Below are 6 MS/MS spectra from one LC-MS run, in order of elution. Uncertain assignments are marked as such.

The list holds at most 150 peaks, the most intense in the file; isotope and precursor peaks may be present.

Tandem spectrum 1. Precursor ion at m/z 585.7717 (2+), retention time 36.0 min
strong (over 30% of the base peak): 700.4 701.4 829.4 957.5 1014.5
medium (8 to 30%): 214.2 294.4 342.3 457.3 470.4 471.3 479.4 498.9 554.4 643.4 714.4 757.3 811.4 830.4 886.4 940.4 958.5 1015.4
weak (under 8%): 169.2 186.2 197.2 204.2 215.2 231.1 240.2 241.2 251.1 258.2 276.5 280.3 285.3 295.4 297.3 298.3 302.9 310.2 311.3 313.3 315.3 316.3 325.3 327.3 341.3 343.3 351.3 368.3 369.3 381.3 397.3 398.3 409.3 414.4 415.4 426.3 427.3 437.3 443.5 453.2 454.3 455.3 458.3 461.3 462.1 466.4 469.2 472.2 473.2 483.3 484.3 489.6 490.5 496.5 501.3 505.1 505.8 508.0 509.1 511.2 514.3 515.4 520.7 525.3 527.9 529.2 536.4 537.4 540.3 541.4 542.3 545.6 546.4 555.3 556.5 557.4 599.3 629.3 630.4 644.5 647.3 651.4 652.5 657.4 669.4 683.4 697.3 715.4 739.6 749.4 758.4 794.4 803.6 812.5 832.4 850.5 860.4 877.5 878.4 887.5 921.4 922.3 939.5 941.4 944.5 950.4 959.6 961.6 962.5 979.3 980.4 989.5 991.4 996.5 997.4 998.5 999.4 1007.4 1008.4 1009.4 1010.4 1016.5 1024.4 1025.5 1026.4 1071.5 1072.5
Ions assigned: -
Likeliest peptide: not identified

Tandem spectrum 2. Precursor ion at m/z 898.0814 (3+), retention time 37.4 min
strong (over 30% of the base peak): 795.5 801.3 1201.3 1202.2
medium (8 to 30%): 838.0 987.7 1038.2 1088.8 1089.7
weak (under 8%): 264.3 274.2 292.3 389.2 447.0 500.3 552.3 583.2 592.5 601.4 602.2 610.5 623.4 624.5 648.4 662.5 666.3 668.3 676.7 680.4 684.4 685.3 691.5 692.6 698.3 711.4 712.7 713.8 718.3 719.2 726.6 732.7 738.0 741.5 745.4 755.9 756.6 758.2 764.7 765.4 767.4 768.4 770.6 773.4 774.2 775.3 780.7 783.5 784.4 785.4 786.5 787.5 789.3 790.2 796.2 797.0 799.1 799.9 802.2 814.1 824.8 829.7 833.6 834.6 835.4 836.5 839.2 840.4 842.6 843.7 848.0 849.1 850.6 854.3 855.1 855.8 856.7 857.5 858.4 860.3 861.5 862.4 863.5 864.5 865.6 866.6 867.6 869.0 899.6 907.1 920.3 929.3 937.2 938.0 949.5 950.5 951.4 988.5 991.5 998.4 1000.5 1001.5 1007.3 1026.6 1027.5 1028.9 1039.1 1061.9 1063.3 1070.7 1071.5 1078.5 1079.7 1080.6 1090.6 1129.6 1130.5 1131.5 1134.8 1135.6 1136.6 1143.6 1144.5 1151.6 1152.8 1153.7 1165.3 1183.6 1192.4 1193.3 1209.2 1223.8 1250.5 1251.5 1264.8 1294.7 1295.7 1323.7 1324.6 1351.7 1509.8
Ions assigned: 623.4 -> y5, 795.5 -> y6 +D(cam), 1135.6 -> y10, 773.4 -> y14(2+), 838.0 -> y15(2+) +E, 937.2 -> y17(2+) +VV, 987.7 -> y18(2+) +T, 1038.2 -> y19(2+) +T, 1088.8 -> y20(2+) +T, 1201.3 -> y22(2+) +PQ, 801.3 -> y22(3+), 274.2 -> b2-H2O, 601.4 -> b5-NH3, 1129.6 -> b10-H2O, 1130.5 -> b10-NH3, 602.2 -> b5-NH3 13C, 624.5 -> y5 13C, 1131.5 -> b10-NH3 13C, 1136.6 -> y10 13C
Likeliest peptide: QYPQTTTVVEGHTDSVGPD(cam)AYNQK (prob. 40%) / QYPQTTTVVEGH(cam)TDSVGPDAYNQK (prob. 20%) / QYPQTTTVVEGHTD(cam)SVGPDAYNQK (prob. 10%)
Too few site-determining ions to place the modification firmly.

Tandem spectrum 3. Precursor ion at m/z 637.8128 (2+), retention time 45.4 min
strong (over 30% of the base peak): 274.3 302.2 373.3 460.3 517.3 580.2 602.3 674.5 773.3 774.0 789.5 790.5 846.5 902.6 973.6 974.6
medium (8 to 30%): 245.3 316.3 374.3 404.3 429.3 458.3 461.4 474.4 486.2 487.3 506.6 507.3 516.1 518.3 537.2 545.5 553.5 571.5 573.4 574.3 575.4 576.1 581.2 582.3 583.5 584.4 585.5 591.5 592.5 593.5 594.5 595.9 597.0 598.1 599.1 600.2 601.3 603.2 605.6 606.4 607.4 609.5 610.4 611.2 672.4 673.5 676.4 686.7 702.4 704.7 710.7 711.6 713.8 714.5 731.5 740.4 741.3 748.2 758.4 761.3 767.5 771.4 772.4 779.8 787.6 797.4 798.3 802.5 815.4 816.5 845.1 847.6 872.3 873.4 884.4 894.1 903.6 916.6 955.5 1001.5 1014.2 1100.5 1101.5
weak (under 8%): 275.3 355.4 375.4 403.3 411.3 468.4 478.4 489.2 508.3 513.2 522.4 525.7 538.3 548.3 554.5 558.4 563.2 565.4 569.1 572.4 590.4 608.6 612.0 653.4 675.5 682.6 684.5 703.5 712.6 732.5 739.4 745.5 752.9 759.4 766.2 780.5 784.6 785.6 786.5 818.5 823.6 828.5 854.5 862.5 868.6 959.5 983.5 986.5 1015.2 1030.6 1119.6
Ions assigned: 274.3 -> y2 +VR, 403.3 -> y3 +E, 460.3 -> y4 +G, 573.4 -> y5 +L, 674.5 -> y6 +T, 789.5 -> y7 +D, 902.6 -> y8 +L, 973.6 -> y9 +A, 302.2 -> b2 +DE(cam), 373.3 -> b3 +A, 486.2 -> b4 +L, 601.3 -> b5 +D, 702.4 -> b6 +T, 815.4 -> b7 +L, 1001.5 -> b9 +GE, 1100.5 -> b10 +V, 771.4 -> y7-H2O, 468.4 -> b4-H2O, 797.4 -> b7-H2O, 854.5 -> b8-H2O, 983.5 -> b9-H2O, 458.3 -> a4, 374.3 -> b3 13C, 461.4 -> y4 13C, 675.5 -> y6 13C, 790.5 -> y7 13C, 816.5 -> b7 13C, 903.6 -> y8 13C, 974.6 -> y9 13C
Likeliest peptide: DE(cam)ALDTLGEVR (prob. 30%) / (cam)-DEALDTLGEVR (prob. 25%) / D(cam)EALDTLGEVR (prob. 15%)
Too few site-determining ions to place the modification firmly.

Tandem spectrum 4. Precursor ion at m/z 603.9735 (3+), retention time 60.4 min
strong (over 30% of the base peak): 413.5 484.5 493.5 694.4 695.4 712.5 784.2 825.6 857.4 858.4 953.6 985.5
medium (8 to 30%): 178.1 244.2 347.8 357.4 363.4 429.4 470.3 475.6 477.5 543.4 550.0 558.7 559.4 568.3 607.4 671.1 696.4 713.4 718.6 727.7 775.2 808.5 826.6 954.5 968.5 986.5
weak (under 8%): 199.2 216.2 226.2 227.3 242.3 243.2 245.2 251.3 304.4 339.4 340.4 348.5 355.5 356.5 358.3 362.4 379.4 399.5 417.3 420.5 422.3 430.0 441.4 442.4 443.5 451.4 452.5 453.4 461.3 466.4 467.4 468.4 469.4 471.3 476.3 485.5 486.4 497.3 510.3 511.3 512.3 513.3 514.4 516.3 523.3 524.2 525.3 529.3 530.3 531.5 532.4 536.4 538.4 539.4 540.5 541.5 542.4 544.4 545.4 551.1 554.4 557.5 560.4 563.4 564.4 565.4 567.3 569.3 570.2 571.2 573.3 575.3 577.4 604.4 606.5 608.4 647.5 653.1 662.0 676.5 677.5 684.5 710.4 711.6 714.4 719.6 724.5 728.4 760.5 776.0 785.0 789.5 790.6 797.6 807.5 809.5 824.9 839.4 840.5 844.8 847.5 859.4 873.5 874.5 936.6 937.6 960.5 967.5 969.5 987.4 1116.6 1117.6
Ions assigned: 363.4 -> y3 +SEK, 510.3 -> y4 +M(ox), 607.4 -> y5 +P, 694.4 -> y6 +S, 347.8 -> y6(2+), 857.4 -> y7 +Y, 429.4 -> y7(2+), 985.5 -> y8 +Q, 493.5 -> y8(2+), 671.1 -> y11(2+) +ELI, 727.7 -> y12(2+) +L, 784.2 -> y13(2+) +L, 244.2 -> b2 +NE, 357.4 -> b3 +L, 470.3 -> b4 +L, 712.5 -> b6 +EL, 825.6 -> b7 +I, 413.5 -> b7(2+), 953.6 -> b8 +Q, 477.5 -> b8(2+), 1116.6 -> b9 +Y, 558.7 -> b9(2+), 968.5 -> y8-NH3, 718.6 -> y12-H2O(2+), 775.2 -> y13-H2O(2+), 808.5 -> b7-NH3, 216.2 -> a2, 550.0 -> y9(2+) or b9-H2O(2+), 358.3 -> b3 13C, 471.3 -> b4 13C, 608.4 -> y5 13C, 695.4 -> y6 13C, 713.4 -> b6 13C, 809.5 -> b7-NH3 13C, 826.6 -> b7 13C, 858.4 -> y7 13C, 954.5 -> b8 13C, 969.5 -> y8-NH3 13C, 986.5 -> y8 13C, 1117.6 -> b9 13C
Likeliest peptide: NELLELIQYSPM(ox)SEK (prob. 90%)
Modified residues: oxidation on M12
Precursor error: +6.7 ppm

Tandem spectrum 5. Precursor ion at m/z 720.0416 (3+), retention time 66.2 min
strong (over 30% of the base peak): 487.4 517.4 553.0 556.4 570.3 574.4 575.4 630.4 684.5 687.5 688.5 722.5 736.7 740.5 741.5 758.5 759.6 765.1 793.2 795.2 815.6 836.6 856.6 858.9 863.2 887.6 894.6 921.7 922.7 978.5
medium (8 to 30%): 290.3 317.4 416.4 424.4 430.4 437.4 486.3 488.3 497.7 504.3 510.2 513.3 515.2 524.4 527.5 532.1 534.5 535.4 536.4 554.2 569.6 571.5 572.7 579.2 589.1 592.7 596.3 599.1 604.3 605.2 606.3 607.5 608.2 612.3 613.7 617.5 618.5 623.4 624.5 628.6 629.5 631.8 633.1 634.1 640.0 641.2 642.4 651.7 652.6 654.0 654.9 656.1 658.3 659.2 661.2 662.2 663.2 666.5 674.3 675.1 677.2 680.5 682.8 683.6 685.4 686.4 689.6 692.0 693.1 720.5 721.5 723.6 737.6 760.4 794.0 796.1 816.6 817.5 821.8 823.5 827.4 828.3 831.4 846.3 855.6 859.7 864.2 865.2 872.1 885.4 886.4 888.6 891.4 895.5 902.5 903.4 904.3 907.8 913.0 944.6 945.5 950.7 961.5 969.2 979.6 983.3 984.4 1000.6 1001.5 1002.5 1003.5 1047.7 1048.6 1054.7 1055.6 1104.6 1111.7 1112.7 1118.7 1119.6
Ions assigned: -
Likeliest peptide: unidentified

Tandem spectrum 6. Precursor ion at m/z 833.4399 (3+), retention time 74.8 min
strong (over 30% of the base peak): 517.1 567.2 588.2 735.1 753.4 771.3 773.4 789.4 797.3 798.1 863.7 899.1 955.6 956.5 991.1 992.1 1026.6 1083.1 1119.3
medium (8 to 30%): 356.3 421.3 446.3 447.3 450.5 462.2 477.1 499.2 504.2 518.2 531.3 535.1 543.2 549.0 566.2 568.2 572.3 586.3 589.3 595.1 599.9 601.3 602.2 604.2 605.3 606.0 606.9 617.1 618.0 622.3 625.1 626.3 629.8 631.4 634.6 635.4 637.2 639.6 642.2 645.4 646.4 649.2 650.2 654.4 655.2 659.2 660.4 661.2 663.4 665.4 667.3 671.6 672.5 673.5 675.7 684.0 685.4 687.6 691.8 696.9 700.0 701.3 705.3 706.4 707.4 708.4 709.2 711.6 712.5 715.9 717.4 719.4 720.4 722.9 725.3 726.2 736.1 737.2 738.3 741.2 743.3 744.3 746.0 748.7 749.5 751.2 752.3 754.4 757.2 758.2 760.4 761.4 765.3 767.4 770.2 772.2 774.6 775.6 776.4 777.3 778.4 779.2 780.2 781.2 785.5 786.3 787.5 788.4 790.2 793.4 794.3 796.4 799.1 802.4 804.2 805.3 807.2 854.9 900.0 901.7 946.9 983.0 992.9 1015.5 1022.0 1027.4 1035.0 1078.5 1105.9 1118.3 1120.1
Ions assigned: 446.3 -> y4, 517.1 -> y5 +A, 588.2 -> y6 +A, 701.3 -> y7 +I, 863.7 -> b19(2+), 899.1 -> b20(2+) +A, 955.6 -> b21(2+) +I, 991.1 -> b22(2+) +A, 1026.6 -> b23(2+) +A, 1083.1 -> b24(2+) +I, 518.2 -> y5 13C
Likeliest peptide: TGVDPALGGTGGQVTDAVEAIAAIASR at M+1 (prob. 90%)
Modified residues: none

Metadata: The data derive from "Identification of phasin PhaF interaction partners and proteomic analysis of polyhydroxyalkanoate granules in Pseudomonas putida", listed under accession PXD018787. The origin of the sample is Pseudomonas putida KT2440. Pull-down eluates or isolated PHA granules run briefly on SDS-PAGE, two gel slices trypsin-digested; nanoLC on Acclaim PepMap C18 (110 min gradient), LTQ-Orbitrap Velos positive mode, top-15 CID. Conditions of this sample: strain: KT2440; material: PHA granules; medium: M63 nitrogen-limited minimal medium with 15 mM sodium octanoate; time: 24 hours; extract: sucrose gradient granule isolation. The protease here was trypsin. The spectra come from LTQ Orbitrap Velos, and fragmentation was by CID. Fragment m/z values are accurate only to about 0.5.